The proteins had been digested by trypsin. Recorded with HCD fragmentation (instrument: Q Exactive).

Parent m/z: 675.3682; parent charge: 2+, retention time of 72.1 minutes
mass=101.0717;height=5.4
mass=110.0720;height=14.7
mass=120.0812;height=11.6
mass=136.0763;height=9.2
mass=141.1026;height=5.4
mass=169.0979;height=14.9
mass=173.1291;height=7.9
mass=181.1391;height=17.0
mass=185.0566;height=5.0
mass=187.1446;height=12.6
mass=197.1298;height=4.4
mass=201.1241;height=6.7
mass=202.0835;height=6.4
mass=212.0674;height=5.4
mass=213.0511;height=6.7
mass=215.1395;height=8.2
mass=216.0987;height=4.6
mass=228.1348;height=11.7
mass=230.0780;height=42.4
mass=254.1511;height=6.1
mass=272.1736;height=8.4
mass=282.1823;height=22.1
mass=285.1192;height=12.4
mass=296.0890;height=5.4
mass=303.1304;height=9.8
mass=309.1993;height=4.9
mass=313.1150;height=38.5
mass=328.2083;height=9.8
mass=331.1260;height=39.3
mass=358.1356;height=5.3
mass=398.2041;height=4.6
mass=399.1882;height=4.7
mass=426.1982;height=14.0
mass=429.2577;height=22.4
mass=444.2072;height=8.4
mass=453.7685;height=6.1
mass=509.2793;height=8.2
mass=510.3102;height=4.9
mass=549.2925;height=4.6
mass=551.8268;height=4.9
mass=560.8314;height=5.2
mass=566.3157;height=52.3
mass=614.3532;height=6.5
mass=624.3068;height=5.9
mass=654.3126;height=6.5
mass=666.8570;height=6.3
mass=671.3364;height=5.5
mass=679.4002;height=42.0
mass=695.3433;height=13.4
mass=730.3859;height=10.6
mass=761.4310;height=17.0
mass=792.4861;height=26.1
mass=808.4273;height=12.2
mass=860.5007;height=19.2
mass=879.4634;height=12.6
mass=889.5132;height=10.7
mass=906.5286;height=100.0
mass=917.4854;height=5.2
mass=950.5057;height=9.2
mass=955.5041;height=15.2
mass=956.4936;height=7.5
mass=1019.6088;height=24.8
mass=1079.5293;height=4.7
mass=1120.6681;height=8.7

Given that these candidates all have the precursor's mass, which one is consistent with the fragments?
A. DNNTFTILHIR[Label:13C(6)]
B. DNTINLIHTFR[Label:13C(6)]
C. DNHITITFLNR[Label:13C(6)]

Answer: B
Matched b and y ions per candidate: 4 for A, 16 for B and 5 for C.

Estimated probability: 99%
What each peak is: y1 181.1391 | y2 328.2083 | y3 429.2577 | y4 566.3157 | y5 679.4002 | y6 792.4861 | y7 906.5286 | y7^2+ 453.7685 | y8 1019.6088 | y8^2+ 510.3102 | y9 1120.6681 | y9^2+ 560.8314 | b2 230.0780 | b3 331.1260 | b4 444.2072 | b6 671.3364 | y4-17 549.2925 | y9-18^2+ 551.8268 | b2-18 212.0674 | b2-17 213.0511 | b3-18 313.1150 | b4-18 426.1982 | b6-17 654.3126 | a2 202.0835 | a3 303.1304 | prec-17^2+ 666.8570 | internal-TI-28 187.1446 | internal-TI-18 197.1298 | internal-TI 215.1395 | internal-NT 216.0987 | internal-IN 228.1348 | imm. H 110.0720 | imm. F 120.0812